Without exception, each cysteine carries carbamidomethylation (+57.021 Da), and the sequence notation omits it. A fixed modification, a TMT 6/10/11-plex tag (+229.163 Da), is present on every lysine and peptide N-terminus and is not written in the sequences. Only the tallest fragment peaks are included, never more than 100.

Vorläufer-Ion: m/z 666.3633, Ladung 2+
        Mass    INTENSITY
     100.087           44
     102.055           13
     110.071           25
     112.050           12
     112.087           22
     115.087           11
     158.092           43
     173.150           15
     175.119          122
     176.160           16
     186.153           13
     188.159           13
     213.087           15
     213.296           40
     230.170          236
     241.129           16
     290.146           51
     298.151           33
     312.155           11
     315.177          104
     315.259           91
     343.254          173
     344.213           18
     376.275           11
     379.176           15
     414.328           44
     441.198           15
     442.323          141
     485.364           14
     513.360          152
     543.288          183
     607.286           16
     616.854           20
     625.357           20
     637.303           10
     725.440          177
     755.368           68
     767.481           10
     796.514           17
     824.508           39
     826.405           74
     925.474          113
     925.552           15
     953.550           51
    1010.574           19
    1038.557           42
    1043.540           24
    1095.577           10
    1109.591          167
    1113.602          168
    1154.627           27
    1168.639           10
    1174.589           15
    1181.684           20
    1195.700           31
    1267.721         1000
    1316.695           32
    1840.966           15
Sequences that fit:
1. LVAPDVEGM[Oxidation]R (0.99)
Chemical formula: C54[13C]4H99N14[15N]O18S
Explained intensity: 50%
Cleavages seen: 8 of 9
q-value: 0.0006
Protein's organism: Homo sapiens
Precursor neutral mass: 1330.712 Da
Order taken from the database: P4-D5
Fragment annotation:
m/z 102.055: imm. E
m/z 112.087: imm. R-NH3
m/z 158.092: y1-NH3
m/z 175.119: y1
m/z 230.170: cleaved tag
m/z 312.155: int(PDV)
m/z 315.177: y3-CH4SO
m/z 315.259: a1
m/z 343.254: b1
m/z 379.176: y3
m/z 414.328: a2
m/z 441.198: int(PDVE)
m/z 442.323: b2
m/z 485.364: a3
m/z 513.360: b3
m/z 543.288: y5-CH4SO
m/z 607.286: y5
m/z 725.440: b5
m/z 755.368: y7-CH4SO
m/z 796.514: a6
m/z 824.508: b6
m/z 826.405: y8-CH4SO
m/z 925.474: y9-CH4SO
m/z 925.552: a7
m/z 953.550: b7
m/z 1010.574: b8

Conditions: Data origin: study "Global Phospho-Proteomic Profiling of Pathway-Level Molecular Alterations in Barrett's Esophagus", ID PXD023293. The sample analysed here came from Homo sapiens. Sample details: material: esophageal biopsy; multiplexed: Barrett's esophagus, paired adjacent normal and non-Barrett's control biopsies. Digestion of the proteins employed trypsin. Measured on Q Exactive HF-X. Multiply charged fragments may be listed at their singly charged m/z, since the data were charge-deconvoluted.